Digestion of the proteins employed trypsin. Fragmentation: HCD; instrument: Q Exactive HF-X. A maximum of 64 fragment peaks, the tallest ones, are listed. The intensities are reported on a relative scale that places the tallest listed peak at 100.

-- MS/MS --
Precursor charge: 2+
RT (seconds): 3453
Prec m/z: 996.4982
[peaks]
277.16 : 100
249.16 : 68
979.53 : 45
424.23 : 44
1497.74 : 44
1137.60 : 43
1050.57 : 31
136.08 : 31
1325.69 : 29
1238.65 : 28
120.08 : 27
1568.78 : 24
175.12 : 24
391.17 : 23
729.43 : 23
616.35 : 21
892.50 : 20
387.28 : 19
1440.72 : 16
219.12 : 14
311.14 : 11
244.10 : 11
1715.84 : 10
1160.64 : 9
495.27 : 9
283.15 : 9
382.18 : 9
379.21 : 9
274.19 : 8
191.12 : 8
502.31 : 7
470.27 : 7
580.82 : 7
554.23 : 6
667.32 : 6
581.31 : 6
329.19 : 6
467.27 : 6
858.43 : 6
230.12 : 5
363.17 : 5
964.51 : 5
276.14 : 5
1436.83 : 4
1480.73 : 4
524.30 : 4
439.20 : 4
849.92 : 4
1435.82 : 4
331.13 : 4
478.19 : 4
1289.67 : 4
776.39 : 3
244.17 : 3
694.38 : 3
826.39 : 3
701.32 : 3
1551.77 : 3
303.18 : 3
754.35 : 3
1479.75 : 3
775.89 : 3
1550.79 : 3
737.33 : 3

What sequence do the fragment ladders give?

The precursor is at m/z 996.4982, its charge is 2+, and its neutral mass is 1990.982 Da.

y ions: C-terminus first, starting mass water plus a proton (19.018):
y1 175.12: +156.10 = R
y2 274.19: +99.07 = V
y3 387.28: +113.09 = L/I
y5 616.35: +229.07 = a gap (could be D + N, in either order)
y6 729.43: +113.08 = L/I
y7 892.50: +163.07 = Y
y8 979.53: +87.03 = S
y9 1050.57: +71.04 = A
y10 1137.60: +87.03 = S
y11 1238.65: +101.05 = T
y12 1325.69: +87.04 = S
y13 1440.72: +115.03 = perhaps D
y14 1497.74: +57.02 = G
y15 1568.78: +71.04 = A
y16 1715.84: +147.06 = F
Last y -> MH+ (whole peptide): 276.15 = a gap (could be L/I + Y, in either order)

b ladder (N-terminus first), start = proton (1.007):
b2 277.16: +276.15 = a gap (could be L/I + Y, in either order)
b3 424.23: +147.07 = F
b4 495.27: +71.04 = A
b6 667.32: +172.05 = a gap (could be D + G, in either order)
b7 754.35: +87.03 = S

What the steps support is [gap 276.15]FAG[gap 115.03]STSASYL[gap 229.07]LVR; they leave the rest open. Each L may be isoleucine.

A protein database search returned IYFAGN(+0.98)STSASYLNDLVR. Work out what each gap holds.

276.15: IY, 276.147 by calculation
115.03: N(+0.98), 115.027 by calculation
229.07: ND, 229.070 by calculation
Calculated mass 1990.964 Da; observed 1990.982 Da.

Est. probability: 99%
Fragment matches: immonium F 120.08, immonium Y 136.08, y1 175.12, internal-FA-CO 191.12, internal-FA 219.12, internal-AGN(+0.98) 244.10, a2 249.16, y2 274.19, internal-FAG 276.14, b2 277.16, internal-YF-CO 283.15, internal-YF 311.14, internal-AGN(+0.98)S 331.13, internal-YFA 382.18, y3 387.28, internal-FAGN(+0.98) 391.17, b3 424.23, internal-YFAG 439.20, a4 467.27, b4 495.27, y5 616.35, b6 667.32, y6 729.43, b7 754.35, y15-H2O(2+) 775.89, y15-H2O(2+) iso1 776.39, y16-NH3(2+) 849.92, y16(2+) 858.43, y7 892.50, y8 979.53, y9 1050.57, y10 1137.60, y11 1238.65, y12 1325.69, y13 1440.72, y14 1497.74, y15 1568.78, y16 1715.84